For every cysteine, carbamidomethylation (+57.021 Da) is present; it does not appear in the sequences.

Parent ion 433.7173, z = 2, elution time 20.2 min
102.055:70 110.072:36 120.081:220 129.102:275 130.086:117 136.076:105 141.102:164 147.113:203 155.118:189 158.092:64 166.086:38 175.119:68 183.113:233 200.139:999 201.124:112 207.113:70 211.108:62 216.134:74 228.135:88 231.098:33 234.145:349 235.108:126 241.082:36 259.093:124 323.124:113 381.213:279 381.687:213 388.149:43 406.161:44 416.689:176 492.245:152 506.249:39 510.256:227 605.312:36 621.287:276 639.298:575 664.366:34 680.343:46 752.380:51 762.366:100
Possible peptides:
1. NIEEFSK [0.99]
Calculated mass: 865.4181 Da | Matched intensity: 72% | Measured neutral mass: 865.420 Da
Fragment annotation:
147.113  y1
234.145  y2
381.213  y3
510.256  y4
639.298  y5
752.380  y6
228.135  b2
129.102  y1-H2O
130.086  y1-NH3
216.134  y2-H2O
492.245  y4-H2O
621.287  y5-H2O
211.108  b2-NH3
200.139  a2
207.113  internal FS-CO
231.098  internal EE-CO
235.108  internal FS
241.082  internal EE-H2O
259.093  internal EE
388.149  internal EEF-H2O
406.161  internal EEF
102.055  imm E
120.081  imm F

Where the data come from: The sample was obtained from Actinia fragacea. Sample details: extract: SDT buffer protein extract, trypsin digest. Protein digestion was performed with trypsin. Tandem mass spectra were obtained on Q Exactive HF by means of HCD fragmentation.